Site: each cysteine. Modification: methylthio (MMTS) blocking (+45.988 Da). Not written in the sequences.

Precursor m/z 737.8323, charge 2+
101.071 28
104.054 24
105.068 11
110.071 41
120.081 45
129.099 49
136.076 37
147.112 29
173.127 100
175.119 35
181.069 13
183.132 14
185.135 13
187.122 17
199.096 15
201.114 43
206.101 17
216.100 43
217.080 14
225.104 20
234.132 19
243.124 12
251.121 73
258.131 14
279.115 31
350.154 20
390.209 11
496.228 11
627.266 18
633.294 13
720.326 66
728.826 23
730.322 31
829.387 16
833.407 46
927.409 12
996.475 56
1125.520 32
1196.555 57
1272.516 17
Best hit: MFAEYLSNESQR (99%)
PTMs: none; Formula: C63H95N17O22S; Calculated monoisotopic mass: 1473.6558 Da; Mass error: -3.9 ppm; Taxon: Gallus gallus; Measured neutral mass: 1473.650 Da; Residues whose order the peaks leave open: M1-F2, N8-E9, S10-Q11
Peaks accounted for: [(175.12, "y1+"), (390.21, "y3+"), (633.29, "y5+"), (720.33, "y6+"), (833.41, "y7+"), (996.48, "y8+"), (1125.52, "y9+"), (1196.56, "y10+"), (279.12, "b2+"), (350.15, "b3+"), (251.12, "a2+"), (728.83, "prec-H2O++"), (217.08, "internal ES"), (101.07, "immonium Q"), (104.05, "immonium M"), (120.08, "immonium F"), (136.08, "immonium Y")]

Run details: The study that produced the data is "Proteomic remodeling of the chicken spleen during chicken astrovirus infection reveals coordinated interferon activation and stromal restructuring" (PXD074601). Sample species: Gallus gallus. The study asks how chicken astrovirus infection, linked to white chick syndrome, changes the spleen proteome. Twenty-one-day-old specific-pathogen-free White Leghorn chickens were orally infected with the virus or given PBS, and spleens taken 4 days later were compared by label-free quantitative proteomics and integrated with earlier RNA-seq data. Recorded for this sample: strain: specific-pathogen-free White Leghorn; material: spleen; time: 4 days post-infection. The digestion used trypsin. Analysis was carried out on Q Exactive.